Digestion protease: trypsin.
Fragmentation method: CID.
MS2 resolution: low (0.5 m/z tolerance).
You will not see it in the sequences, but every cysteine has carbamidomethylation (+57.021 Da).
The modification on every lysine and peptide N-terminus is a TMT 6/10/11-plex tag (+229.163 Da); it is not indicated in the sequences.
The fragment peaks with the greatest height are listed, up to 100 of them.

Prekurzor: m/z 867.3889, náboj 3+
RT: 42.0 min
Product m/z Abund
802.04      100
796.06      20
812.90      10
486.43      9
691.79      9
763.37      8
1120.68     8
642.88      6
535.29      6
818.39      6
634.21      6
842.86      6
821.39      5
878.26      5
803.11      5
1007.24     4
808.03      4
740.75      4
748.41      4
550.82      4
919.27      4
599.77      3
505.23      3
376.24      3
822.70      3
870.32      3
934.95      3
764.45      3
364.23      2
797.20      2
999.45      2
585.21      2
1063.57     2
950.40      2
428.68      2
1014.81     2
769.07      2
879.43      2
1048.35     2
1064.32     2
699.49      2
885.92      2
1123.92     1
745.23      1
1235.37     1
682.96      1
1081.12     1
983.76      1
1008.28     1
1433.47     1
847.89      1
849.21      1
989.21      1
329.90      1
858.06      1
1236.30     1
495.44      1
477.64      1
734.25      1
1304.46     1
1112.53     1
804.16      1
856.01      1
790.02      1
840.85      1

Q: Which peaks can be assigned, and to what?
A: 364.23 is b3-98^2 | 376.24 is y1 | 486.43 is b5-98^2 | 505.23 is y2 | 535.29 is b5^2 | 550.82 is b6-98^2 | 599.77 is b6^2 | 691.79 is b8-98^2 | 740.75 is b8^2 | 748.41 is b9-98^2 | 763.37 is y4 | 764.45 is y4+i | 812.90 is b10-98^2 | 870.32 is b11-98^2 | 878.26 is y5 | 879.43 is y5+i | 919.27 is b11^2 | 934.95 is b12-98^2 | 999.45 is b13-98^2

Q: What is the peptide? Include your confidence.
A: KAS[Phospho]EDES[Phospho]DLEDEEEK
Assignment confidence: 0.99

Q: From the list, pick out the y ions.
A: y1, y2, y4 and y5.

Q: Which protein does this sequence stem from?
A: DNA replication licensing factor MCM3 (Mcm3, P25206), residues 666 to 680.

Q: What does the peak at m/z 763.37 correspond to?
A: You are looking at y4 at m/z 763.37, which corresponds to the last 4 residues (EEEK), charge 1+.